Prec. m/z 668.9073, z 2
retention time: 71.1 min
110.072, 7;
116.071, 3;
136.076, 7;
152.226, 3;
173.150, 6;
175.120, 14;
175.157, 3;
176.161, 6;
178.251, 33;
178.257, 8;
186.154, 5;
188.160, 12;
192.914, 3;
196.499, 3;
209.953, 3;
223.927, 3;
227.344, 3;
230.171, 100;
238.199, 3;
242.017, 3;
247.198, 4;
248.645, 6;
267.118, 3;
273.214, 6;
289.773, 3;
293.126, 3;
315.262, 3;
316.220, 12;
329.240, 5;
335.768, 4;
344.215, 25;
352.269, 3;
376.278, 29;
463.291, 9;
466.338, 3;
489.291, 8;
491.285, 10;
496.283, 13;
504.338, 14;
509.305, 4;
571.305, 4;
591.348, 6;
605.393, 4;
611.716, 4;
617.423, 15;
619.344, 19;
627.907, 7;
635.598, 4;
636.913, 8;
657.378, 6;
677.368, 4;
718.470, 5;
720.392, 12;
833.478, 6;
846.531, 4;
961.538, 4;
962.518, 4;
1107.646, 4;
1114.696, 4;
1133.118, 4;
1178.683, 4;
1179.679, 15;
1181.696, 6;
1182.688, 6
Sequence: [TMT6plex]-NFQTIQK[TMT6plex]
Match probability: 0.99
Molecular formula: C55[13C]8H103N13[15N]2O16
Precursor mass error: +6.3 ppm
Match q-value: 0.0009
Observed mass: 1335.800 Da
Specificity: one end was not made by the enzyme
Fragment matches: y1+ (376.278); y2+ (504.338); y3+ (617.423); y4+ (718.470); y5+ (846.531); b1+ (344.215); b2+ (491.285); b3+ (619.344); b4+ (720.392); b5+ (833.478); b6+ (961.538); a1+ (316.220); a2+ (463.291); a3+ (591.348); intact tag (230.171)

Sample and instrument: In terms of species, the sample is from Desulfitobacterium hafniense DCB-2. Enzyme used for proteolysis: trypsin. The fragmentation method was HCD, and the measurements were made on Orbitrap Fusion Lumos.